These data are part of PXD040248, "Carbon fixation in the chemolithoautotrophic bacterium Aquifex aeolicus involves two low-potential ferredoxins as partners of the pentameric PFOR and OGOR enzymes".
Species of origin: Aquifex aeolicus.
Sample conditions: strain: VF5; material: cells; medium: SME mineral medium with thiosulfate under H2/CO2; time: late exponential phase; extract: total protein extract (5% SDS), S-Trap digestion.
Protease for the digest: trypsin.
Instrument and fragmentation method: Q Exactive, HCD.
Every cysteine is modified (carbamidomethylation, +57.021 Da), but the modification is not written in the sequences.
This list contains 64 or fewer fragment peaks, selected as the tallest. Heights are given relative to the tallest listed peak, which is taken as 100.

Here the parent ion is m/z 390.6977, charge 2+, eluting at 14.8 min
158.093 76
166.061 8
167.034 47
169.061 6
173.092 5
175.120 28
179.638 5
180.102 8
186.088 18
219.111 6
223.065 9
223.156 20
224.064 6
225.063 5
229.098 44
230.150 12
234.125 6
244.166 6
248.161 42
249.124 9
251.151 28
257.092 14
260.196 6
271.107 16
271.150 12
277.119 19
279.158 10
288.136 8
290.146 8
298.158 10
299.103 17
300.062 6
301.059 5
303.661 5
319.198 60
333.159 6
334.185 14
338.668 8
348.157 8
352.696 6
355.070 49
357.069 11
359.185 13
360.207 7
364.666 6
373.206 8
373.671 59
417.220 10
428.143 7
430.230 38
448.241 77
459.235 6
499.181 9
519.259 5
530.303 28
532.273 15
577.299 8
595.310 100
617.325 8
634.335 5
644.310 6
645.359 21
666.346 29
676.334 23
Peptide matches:
1. NAFEATK - high, 99%
Formula: C34H53N9O12
Mass error: -0.7 ppm
Bonds covered: 5 of 6
Protein's organism: Aquifex aeolicus
Neutral mass: 779.381 Da
Interpreted peaks:
158.093	a2
169.061	b2-17
173.092	internal AT
186.088	b2
230.150	y2-18
248.161	y2
249.124	internal FE-28
277.119	internal FE
298.158	y5^2+
319.198	y3
333.159	b3
348.157	internal AFE
430.230	y4-18
448.241	y4
577.299	y5-18
595.310	y5
666.346	y6